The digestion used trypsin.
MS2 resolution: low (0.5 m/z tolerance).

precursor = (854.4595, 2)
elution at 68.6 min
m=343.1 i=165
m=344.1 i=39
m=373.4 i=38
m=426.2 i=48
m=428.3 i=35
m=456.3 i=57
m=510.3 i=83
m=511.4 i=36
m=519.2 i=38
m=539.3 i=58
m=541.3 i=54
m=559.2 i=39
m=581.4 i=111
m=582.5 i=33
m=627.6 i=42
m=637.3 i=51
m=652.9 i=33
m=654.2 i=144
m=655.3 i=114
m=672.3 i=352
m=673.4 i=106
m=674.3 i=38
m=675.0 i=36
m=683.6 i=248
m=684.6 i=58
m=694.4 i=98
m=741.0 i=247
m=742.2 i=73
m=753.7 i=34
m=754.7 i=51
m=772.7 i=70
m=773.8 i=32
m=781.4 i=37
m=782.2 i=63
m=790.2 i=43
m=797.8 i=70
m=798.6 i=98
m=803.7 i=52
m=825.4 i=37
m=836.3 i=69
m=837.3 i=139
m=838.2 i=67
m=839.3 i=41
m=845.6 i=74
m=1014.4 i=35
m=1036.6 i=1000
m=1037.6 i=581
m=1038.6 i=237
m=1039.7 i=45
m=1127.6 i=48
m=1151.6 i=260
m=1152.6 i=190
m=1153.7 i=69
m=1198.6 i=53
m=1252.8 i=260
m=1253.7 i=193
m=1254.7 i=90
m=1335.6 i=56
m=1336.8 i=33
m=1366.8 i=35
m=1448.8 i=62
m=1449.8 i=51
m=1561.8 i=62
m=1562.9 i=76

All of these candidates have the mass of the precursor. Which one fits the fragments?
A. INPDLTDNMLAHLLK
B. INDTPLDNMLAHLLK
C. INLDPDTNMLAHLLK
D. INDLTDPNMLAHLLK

Option D: INDLTDPNMLAHLLK. For the b and y ions, the match counts are 15 for A, 18 for B, 17 for C and 22 for D.

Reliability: secure
Annotated peaks: y3 at 373.4, y4 at 510.3, y5 at 581.4, y6 at 694.4, y7 at 825.4, y9 at 1036.6, y10 at 1151.6, y11 at 1252.8, y12²⁺ at 683.6, y13²⁺ at 741.0, b3 at 343.1, b4 at 456.3, b6 at 672.3, b9 at 1014.4, b10 at 1127.6, b11 at 1198.6, b12 at 1335.6, b13 at 1448.8, b14 at 1561.8, b5-H2O at 539.3, b6-H2O at 654.2, a4 at 428.3, precursor-H2O²⁺ at 845.6, y4 iso1 at 511.4, y5 iso1 at 582.5, b6 iso1 at 673.4, y9 iso1 at 1037.6, y10 iso1 at 1152.6, y11 iso1 at 1253.7, b12 iso1 at 1336.8, b13 iso1 at 1449.8